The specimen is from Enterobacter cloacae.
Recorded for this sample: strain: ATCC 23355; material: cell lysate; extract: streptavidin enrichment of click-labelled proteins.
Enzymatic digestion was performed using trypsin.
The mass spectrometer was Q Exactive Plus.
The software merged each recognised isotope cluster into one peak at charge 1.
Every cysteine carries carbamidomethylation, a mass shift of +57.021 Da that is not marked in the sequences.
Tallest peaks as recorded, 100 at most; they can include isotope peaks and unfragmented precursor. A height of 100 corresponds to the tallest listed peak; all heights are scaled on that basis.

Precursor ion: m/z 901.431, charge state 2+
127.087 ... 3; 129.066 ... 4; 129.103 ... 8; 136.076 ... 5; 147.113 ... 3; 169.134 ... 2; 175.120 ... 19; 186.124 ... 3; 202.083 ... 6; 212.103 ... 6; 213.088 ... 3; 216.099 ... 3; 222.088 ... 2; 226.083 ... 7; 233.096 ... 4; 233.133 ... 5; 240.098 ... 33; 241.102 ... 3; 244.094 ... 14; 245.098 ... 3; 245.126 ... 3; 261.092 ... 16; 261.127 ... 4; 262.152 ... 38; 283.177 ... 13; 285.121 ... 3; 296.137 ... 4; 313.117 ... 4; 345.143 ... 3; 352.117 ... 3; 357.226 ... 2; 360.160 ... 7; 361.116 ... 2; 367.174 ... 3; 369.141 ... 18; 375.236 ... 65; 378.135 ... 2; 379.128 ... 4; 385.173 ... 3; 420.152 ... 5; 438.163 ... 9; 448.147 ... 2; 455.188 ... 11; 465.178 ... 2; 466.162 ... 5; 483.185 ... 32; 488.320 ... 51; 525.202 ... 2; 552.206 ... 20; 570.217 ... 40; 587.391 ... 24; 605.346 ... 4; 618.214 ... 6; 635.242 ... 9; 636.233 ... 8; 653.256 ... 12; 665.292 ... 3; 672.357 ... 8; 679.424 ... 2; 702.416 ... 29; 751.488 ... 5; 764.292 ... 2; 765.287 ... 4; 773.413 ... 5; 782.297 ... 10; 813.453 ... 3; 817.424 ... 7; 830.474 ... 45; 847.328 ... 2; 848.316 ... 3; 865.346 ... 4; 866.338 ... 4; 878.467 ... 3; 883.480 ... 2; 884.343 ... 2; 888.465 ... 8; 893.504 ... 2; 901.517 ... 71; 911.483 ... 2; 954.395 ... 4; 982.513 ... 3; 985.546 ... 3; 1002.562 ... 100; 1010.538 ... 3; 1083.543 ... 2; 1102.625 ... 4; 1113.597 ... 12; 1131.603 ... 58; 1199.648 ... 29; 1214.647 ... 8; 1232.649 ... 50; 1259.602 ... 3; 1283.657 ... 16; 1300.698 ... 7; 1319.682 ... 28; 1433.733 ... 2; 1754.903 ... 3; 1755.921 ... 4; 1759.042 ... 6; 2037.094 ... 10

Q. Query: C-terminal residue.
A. Arginine, R.

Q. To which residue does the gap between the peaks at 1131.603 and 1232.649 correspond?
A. Observed 101.046, residue mass 101.048, matched to threonine (T).

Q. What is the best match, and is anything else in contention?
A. (pyro)-QQENSTETAQDVILSR, probability 0.99

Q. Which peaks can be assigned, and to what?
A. 175.120 [y1 +R], 262.152 [y2 +S], 375.236 [y3 +L], 488.320 [y4 +I], 587.391 [y5 +V], 702.416 [y6 +D], 830.474 [y7 +Q], 1002.562 [y9 +TA], 1131.603 [y10 +E], 1232.649 [y11 +T], 1319.682 [y12 +S], 1433.733 [y13 +N], 240.098 [b2 +(pyro)-QQ], 369.141 [b3 +E], 483.185 [b4 +N], 570.217 [b5 +S], 245.126 [y2-NH3], 357.226 [y3-H2O], 813.453 [y7-NH3], 1113.597 [y10-H2O], 1214.647 [y11-H2O], 222.088 [b2-H2O], 352.117 [b3-NH3], 465.178 [b4-H2O], 466.162 [b4-NH3], 552.206 [b5-H2O], 653.256 [b6-H2O], 782.297 [b7-H2O], 212.103 [a2], 455.188 [a4], 202.083 [int NS], 216.099 [int EN-CO], 226.083 [int EN-H2O], 244.094 [int EN], 241.102 [b2 isotope], 245.098 [int EN isotope]

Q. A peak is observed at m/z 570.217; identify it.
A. m/z 570.217 corresponds to b5, i.e. the first 5 residues (QQENS), charge 1+.

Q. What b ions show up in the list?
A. b2, b3, b4 and b5.